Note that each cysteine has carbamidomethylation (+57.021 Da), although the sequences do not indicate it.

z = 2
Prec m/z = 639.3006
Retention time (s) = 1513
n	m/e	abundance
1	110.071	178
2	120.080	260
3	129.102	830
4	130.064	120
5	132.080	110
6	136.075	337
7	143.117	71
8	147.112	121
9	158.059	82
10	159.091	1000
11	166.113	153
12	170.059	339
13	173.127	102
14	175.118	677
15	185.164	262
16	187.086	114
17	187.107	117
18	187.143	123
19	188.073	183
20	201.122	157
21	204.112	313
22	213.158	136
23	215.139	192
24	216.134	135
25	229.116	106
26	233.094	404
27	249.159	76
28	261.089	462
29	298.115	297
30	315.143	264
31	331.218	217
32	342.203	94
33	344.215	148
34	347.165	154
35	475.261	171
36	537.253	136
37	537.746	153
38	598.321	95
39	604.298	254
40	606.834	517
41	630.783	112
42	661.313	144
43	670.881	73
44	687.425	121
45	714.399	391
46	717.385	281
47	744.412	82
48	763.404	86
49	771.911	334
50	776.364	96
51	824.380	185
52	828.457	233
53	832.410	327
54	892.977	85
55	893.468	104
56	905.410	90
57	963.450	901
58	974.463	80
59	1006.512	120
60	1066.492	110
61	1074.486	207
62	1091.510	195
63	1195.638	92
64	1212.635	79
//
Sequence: WQMDIEKGDR [0.99]
PTMs: none
Chemical formula: C54H84N16O18S
Precursor error: -0.3 ppm
Share of listed intensity explained: 36%
Backbone bonds with an ion: 8 of 9
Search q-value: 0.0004
Residues whose order the peaks leave open: G8-D9
Fragment ions:
159.091,imm W
175.118,y1
298.115,b2-NH3
315.143,b2
347.165,y3
475.261,y4
537.253,y9-H2O²⁺
537.746,y9-NH3²⁺
604.298,y5
630.783,p-NH3²⁺
717.385,y6
832.410,y7
963.450,y8
1074.486,y9-NH3
1091.510,y9

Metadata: Sample details: organism: human gut metagenome; material: feces (ex vivo cultured gut microbiota). The proteins had been digested by trypsin. The instrument was Orbitrap Exploris 480, and the fragmentation method was HCD.